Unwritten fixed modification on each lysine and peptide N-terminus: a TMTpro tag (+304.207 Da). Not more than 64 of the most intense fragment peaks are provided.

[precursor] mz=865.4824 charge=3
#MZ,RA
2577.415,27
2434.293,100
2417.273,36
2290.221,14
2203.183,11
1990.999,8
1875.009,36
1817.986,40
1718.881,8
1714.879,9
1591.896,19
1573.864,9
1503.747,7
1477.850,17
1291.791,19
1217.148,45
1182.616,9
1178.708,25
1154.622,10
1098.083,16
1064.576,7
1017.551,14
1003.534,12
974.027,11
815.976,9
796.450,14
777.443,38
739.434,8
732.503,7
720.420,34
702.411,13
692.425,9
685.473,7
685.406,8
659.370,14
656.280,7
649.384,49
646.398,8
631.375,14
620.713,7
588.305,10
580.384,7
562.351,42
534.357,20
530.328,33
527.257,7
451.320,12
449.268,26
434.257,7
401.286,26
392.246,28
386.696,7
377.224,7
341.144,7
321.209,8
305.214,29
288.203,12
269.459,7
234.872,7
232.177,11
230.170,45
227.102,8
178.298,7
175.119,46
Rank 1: SGLSAGPENGELSKEELIR, 99%
PTMs: only the fixed ones | Formula: C99[13C]14H190N26[15N]4O38 | From protein: Signal recognition particle receptor subunit alpha (Srpra, Q9DBG7) | Residues: 192-210 | Protein's organism: Mus musculus | Measured neutral mass: 2593.425 Da | Residues whose order the peaks leave open: P7-E8, G10-E11
Peak labels: 175.12 y1, 288.20 y2, 401.29 y3, 530.33 y4, 659.37 y5, 1178.71 y7, 1291.79 y8, 646.40 y8(2+), 1477.85 y10, 739.43 y10(2+), 1591.90 y11, 796.45 y11(2+), 1817.99 y13, 1875.01 y14, 2203.18 y18, 392.25 b1, 449.27 b2, 562.35 b3, 649.38 b4, 720.42 b5, 777.44 b6, 1003.53 b8, 1503.75 b13, 1064.58 y17-H2O(2+), 631.38 b4-H2O, 702.41 b5-H2O, 2290.22 b17-NH3, 534.36 a3, 692.43 a5, 227.10 int. PE, 341.14 int. PEN, 305.21 cleaved tag

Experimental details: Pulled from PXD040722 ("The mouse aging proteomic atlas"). The sample was obtained from Mus musculus. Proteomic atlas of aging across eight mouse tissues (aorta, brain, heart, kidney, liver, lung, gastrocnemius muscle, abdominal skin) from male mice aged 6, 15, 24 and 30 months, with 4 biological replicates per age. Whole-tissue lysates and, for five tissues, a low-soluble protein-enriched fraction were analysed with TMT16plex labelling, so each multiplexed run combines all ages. Recorded for this sample: strain: C57BL/6J; genotype: wild type; mixed in run: ages 6, 15, 24 and 30 months. Digestion was done with trypsin. The instrument was Orbitrap Fusion Lumos.